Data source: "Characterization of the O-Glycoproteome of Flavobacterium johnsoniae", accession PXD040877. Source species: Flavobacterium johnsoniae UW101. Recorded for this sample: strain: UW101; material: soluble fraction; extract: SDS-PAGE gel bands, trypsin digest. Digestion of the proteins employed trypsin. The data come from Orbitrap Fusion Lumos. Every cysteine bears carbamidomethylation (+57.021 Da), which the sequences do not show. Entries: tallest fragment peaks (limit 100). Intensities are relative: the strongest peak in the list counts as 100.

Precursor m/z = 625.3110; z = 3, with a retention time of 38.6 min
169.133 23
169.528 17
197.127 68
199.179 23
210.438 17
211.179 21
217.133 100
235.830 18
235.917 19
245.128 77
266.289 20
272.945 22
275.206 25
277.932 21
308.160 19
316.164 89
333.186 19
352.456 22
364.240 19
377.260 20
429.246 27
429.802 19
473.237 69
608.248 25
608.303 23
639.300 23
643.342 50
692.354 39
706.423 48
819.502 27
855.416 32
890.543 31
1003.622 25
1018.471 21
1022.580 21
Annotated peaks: a2 = 169.133; b2 = 197.127; y2 = 275.206; b4 = 473.237; b6 = 643.342; y6 = 692.354; y7 = 855.416; y8 = 1018.471
Match: [Delta:H(2)C(2)]-IGFELGVNYYTSNDKK
Conf.: 40%
Observed mass: 1872.911 Da